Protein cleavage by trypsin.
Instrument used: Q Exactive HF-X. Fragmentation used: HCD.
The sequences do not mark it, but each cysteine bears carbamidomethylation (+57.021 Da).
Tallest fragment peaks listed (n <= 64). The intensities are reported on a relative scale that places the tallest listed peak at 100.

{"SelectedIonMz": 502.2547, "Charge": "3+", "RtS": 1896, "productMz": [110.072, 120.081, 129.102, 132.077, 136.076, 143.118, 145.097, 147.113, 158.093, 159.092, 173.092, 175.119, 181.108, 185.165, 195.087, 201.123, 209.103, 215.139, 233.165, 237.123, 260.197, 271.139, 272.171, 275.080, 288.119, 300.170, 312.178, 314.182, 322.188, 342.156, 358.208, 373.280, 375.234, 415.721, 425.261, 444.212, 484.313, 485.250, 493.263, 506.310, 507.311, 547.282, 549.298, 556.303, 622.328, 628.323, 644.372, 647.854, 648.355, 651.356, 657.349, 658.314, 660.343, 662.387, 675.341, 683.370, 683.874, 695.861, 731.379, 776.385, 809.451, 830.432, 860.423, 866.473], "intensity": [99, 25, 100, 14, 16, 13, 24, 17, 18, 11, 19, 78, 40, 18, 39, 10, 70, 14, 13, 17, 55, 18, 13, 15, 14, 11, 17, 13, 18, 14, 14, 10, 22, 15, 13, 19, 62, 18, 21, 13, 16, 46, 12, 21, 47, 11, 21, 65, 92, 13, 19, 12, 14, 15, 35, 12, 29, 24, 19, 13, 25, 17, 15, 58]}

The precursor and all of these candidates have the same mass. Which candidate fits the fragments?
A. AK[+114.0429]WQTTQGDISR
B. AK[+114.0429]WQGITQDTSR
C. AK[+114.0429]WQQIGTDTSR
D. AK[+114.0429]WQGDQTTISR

Candidate A, AK[+114.0429]WQTTQGDISR. Number of matched b and y ions: 7 for A, 3 for B, 3 for C and 4 for D.

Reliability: 99%
What each peak is:
y1	175.119
y3	375.234
y5	547.282
y6	675.341
y7	776.385
b2	314.182
b4	628.323
y1-NH3	158.093
y3-NH3	358.208
y4-NH3 2+	237.123
y6-NH3	658.314
W immonium	159.092